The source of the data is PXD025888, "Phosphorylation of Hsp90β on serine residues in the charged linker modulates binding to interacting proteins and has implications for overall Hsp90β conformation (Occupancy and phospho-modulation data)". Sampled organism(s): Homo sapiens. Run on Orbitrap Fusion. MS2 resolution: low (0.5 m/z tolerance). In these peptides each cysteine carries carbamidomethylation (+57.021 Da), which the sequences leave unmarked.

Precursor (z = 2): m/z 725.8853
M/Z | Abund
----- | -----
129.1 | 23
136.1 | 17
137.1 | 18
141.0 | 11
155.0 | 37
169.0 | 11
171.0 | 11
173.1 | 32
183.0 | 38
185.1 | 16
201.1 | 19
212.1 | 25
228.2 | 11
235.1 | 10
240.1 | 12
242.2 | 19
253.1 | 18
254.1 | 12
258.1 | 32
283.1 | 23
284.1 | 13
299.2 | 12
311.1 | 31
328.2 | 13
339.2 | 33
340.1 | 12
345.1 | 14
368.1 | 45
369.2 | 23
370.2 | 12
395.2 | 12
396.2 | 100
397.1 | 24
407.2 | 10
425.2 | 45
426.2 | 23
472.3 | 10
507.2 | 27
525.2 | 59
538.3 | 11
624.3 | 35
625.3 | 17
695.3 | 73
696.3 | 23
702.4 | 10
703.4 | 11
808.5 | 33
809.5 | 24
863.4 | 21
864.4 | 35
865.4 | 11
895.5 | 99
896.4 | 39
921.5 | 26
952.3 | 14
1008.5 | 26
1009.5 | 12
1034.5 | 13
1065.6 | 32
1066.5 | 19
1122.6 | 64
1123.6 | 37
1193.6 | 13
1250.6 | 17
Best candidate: EAGAGGLSIAVEGPSK(+8)
Confidence: secure, 99%
Precursor error: +0.4 ppm | Matched intensity: 68%
Interpreted peaks:
y4: 396.2
y9: 895.5
y7: 695.3
y12: 1122.6
y5: 525.2
b6-H2O: 425.2
b5-H2O: 368.1
y9 isotope: 896.4
b2-H2O: 183.0
y1: 155.0
y12 isotope: 1123.6
y6: 624.3
y3: 339.2
y8: 808.5
a2: 173.1
y11: 1065.6
b3: 258.1
b4-H2O: 311.1
y5-H2O: 507.2
y10: 1008.5
y4 isotope: 397.1
y7 isotope: 696.3
y2: 242.2
b2: 201.1
y11 isotope: 1066.5
y1-H2O: 137.1
y14: 1250.6
y13: 1193.6
y10 isotope: 1009.5
b3-H2O: 240.1
b7-H2O: 538.3